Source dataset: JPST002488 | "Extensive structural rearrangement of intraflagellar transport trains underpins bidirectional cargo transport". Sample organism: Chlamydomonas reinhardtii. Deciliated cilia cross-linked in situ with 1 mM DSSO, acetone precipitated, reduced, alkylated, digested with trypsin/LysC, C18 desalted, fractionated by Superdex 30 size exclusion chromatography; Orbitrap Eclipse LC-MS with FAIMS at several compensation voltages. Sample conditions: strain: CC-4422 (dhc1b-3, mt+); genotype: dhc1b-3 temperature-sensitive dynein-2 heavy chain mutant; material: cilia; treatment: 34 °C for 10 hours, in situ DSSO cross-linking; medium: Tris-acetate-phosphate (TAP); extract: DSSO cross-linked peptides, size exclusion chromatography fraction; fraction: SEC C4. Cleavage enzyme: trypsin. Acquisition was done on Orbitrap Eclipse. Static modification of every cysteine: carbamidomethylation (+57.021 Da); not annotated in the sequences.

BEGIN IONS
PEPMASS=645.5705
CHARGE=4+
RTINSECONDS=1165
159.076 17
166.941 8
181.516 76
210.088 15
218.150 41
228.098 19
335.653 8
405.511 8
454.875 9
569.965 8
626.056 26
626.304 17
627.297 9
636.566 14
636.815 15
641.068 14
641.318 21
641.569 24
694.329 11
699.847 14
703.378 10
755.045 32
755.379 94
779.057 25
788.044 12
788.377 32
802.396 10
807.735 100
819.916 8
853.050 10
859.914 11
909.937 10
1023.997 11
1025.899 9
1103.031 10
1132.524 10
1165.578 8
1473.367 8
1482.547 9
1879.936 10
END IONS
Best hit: GTSAPARGDQLQHKEQGDAWLDAK [90%]
PTMs: none | Formula: C109H171N35O38 | Precursor mass error: +0.2 ppm | Cleavages seen: 6 of 23 | Source protein: Flagellar associated protein (CHLRE_03g145387v5, A0A2K3DV98) | Residues: 405-428 | Species: Chlamydomonas reinhardtii | Neutral mass: 2578.253 Da | Stretches of unproven order: G1-T2, S3-A4, P5-Q10, L11-K14, E15-D18, A19-D22, A23-K24
Ion assignments: 159.076 = b2, 218.150 = y2, 228.098 = b3-H2O, 626.304 = b18 3+, 641.068 = prec-H2O 4+, 641.318 = prec-NH3 4+, 641.569 = prec-NH3 4+ 13C, 703.378 = y6, 755.045 = y20 3+, 788.044 = b22 3+, 788.377 = b22 3+ 13C, 807.735 = y22 3+, 819.916 = y14 2+, 1132.524 = y10